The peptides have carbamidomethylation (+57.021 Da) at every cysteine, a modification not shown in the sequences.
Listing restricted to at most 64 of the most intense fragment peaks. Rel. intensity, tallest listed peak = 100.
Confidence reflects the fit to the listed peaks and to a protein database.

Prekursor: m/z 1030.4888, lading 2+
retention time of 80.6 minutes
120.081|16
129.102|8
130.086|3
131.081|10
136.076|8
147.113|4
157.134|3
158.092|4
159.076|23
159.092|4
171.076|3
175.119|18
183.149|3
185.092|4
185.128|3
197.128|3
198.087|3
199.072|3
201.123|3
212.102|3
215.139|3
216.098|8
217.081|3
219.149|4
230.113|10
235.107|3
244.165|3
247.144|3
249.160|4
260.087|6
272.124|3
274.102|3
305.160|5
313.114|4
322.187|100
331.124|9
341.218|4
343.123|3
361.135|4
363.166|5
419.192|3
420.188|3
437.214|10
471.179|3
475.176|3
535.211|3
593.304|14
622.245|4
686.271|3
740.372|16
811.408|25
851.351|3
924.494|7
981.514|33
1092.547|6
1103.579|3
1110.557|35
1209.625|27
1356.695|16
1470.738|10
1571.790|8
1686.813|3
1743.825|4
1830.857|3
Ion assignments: 175.119 is y1 +R, 322.187 is y2 +F, 437.214 is y3 +D, 593.304 is y5 +GV, 740.372 is y6 +F, 811.408 is y7 +A, 924.494 is y8 +L, 981.514 is y9 +G, 1110.557 is y10 +E, 1209.625 is y11 +V, 1356.695 is y12 +F, 1470.738 is y13 +N, 1571.790 is y14 +T, 1686.813 is y15 +D, 1743.825 is y16 +G, 1830.857 is y17 +S, 159.076 is b2 +SA, 230.113 is b3 +A, 851.351 is b9, 158.092 is y1-NH3, 305.160 is y2-NH3, 420.188 is y3-NH3, 1092.547 is y10-H2O, 212.102 is b3-H2O, 471.179 is b6-H2O, 686.271 is b8-H2O, 131.081 is a2, 157.134 is int. LA-CO, 185.128 is int. LA, 198.087 is int. TN-H2O, 199.072 is int. DT-H2O, 216.098 is int. TN, 217.081 is int. DT, 219.149 is int. FV-CO, 247.144 is int. FV, 260.087 is int. SGD, 272.124 is int. GVD, 274.102 is int. GDT, 313.114 is int. DTN-H2O, 331.124 is int. DTN, 361.135 is int. SGDT, 363.166 is int. TNF, 419.192 is int. FGVD, 120.081 is imm(F)
Peptide call: SAASGDTNFVEGLAFGVDFR
Match confidence: 0.99
Modifications: none
Molecular formula: C91H134N24O31
Theoretical neutral mass: 2058.9647 Da
Error: -0.8 ppm
Organism: Treponema denticola
Order taken from the database: S1-A2, G16-V17

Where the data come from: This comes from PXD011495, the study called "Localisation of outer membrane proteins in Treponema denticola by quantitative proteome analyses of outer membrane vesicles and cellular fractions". Origin (species): Treponema denticola ATCC 35405. Experimental condition: strain: ATCC 35405. Peptides were produced with trypsin as the protease. The measurements were made on Q Exactive.